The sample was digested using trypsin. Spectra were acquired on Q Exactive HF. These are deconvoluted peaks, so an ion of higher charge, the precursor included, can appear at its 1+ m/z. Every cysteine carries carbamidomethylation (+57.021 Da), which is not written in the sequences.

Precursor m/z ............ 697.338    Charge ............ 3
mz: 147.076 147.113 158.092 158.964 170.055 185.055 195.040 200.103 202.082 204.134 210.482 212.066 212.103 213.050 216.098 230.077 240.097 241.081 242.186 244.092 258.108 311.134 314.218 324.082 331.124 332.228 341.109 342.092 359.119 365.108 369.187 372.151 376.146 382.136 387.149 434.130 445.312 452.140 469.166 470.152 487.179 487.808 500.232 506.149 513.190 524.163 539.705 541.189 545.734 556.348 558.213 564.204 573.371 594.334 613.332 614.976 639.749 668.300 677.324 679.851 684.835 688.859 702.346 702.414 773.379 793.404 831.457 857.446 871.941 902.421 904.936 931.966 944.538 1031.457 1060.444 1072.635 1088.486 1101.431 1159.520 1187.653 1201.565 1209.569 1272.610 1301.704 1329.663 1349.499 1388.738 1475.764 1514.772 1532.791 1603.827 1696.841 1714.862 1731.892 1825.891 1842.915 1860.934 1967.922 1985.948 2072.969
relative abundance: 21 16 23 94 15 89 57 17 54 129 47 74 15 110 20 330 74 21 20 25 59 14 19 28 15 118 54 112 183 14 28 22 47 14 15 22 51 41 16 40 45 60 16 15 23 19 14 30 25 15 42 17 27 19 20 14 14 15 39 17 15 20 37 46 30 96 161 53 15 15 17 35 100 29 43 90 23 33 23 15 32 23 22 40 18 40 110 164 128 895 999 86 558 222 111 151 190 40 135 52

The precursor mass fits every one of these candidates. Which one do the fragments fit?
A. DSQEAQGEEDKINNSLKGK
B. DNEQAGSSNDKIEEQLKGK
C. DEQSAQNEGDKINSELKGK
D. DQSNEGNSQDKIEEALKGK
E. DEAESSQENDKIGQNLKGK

DNEQAGSSNDKIEEQLKGK, option B. b and y ions matched to peaks: 5 for A, 22 for B, 4 for C, 6 for D and 4 for E.

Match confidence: 99%
Marked peaks: 147.113: y1, 204.134: y2, 332.228: y3, 445.312: y4, 573.371: y5, 702.414: y6, 831.457: y7, 944.538: y8, 1072.635: y9, 1187.653: y10, 594.334: y10 2+, 1301.704: y11, 1388.738: y12, 1475.764: y13, 1532.791: y14, 1603.827: y15, 1731.892: y16, 1860.934: y17, 230.077: b2, 359.119: b3, 487.179: b4, 558.213: b5, 314.218: y3-H2O, 556.348: y5-NH3, 1514.772: y14-H2O, 1714.862: y16-NH3, 857.446: y16-H2O 2+, 1842.915: y17-H2O, 212.066: b2-H2O, 213.050: b2-NH3, 341.109: b3-H2O, 342.092: b3-NH3, 469.166: b4-H2O, 470.152: b4-NH3, 541.189: b5-NH3, 202.082: a2, 331.124: a3, 200.103: internal QA, 216.098: internal AGS, 240.097: internal EQ-H2O, 242.186: internal KI, 244.092: internal NE, 258.108: internal EQ, 372.151: internal NEQ, 387.149: internal EEQ, 500.232: internal IEEQ